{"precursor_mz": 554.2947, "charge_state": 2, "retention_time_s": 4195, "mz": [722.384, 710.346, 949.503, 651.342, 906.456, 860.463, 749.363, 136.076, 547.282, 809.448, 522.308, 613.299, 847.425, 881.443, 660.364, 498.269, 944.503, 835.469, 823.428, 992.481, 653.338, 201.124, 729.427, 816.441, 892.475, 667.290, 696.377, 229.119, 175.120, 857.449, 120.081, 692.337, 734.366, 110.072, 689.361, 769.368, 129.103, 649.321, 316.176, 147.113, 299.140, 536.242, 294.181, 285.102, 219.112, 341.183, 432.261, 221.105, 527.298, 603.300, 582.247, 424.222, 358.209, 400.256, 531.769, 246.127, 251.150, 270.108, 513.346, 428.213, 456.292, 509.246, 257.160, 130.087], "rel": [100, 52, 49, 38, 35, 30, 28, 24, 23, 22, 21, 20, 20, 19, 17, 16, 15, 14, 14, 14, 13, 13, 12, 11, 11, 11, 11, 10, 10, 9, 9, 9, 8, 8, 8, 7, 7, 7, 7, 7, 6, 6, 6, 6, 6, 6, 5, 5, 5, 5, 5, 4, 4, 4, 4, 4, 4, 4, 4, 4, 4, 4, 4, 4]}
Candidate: TGGGLAEIAYR
Conf.: 0.99
Modifications: none; Chemical formula: C48H78N14O16; Precursor error: +2.5 ppm; Intensity explained: 31%; Protein: protein-serine/threonine phosphatase (BN1205_027590, B6KRG7); Residues: 471-481; Taxon: Toxoplasma gondii; Order not fixed by the main ion series: T1-G2, I8-Y10
Peak labels:
175.120,y1
522.308,y4
651.342,y5
722.384,y6
835.469,y7
892.475,y8
949.503,y9
136.076,immonium Y

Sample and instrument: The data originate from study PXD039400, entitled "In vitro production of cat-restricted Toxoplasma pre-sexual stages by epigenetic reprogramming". The study covers Homo sapiens and Toxoplasma gondii RH. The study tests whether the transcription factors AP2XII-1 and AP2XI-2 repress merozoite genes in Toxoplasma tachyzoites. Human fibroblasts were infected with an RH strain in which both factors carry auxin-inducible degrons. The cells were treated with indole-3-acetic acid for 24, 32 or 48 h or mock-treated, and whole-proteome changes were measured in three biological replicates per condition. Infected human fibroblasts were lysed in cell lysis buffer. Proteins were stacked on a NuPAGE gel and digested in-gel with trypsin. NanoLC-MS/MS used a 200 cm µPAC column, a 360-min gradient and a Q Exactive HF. Sample details: strain: RH AP2XII-1 mAID / AP2XI-2 mAID; material: infected human foreskin fibroblast cells; genotype: AP2XII-1 and AP2XI-2 conditional double knockdown (auxin-inducible degron); treatment: indole-3-acetic acid (AP2 depletion); time: 48 h; medium: DMEM with 10% fetal bovine serum. Protease: trypsin. Data were collected on Q Exactive HF.